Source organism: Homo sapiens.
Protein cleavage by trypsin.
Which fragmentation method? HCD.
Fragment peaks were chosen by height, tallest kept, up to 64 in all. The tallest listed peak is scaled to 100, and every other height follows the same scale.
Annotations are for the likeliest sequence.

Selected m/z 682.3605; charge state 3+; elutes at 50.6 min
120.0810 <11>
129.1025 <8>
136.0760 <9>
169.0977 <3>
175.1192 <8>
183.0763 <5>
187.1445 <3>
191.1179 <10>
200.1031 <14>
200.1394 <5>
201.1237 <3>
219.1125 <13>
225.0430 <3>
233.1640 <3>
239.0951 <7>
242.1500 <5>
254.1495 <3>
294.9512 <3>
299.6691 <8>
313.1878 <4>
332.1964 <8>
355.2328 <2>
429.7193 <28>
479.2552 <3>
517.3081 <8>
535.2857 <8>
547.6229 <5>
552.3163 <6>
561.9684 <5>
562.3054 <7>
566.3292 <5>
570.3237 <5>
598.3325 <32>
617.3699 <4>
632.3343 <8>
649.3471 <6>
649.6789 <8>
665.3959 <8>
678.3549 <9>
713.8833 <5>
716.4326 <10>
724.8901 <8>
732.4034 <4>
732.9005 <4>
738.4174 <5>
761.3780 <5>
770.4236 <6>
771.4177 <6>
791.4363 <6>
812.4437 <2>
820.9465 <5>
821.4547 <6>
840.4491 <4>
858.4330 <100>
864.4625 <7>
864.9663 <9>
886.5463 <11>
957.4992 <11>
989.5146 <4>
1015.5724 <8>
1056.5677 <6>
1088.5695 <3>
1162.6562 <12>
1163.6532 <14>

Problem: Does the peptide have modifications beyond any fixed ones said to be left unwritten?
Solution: No, nothing to report.

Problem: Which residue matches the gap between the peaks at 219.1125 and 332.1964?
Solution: Between the peaks lies a gap of 113.0839, matching leucine or isoleucine (L/I), for which the residue mass is 113.0841.

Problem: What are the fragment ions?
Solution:
m/z 175.1192: y1 +R
m/z 517.3081: y4 +QLT
m/z 632.3343: y5 +D
m/z 761.3780: y6 +E
m/z 858.4330: y7 +P
m/z 429.7193: y7++
m/z 957.4992: y8 +V
m/z 479.2552: y8++
m/z 1056.5677: y9 +V
m/z 678.3549: y12++ +PAM
m/z 219.1125: b2 +AF
m/z 332.1964: b3 +L
m/z 989.5146: b10
m/z 1088.5695: b11 +V
m/z 191.1179: a2
m/z 169.0977: int PA
m/z 201.1237: int SL
m/z 242.1500: int QL
m/z 120.0810: immonium F

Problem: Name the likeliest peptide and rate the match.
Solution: AFLASLSPAMVVPEDQLTR
Probability: 99%

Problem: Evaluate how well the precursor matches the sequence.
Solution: The calculated m/z comes out at 682.3627, for an error of -3.2 ppm.

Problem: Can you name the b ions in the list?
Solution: b2, b3, b10 and b11.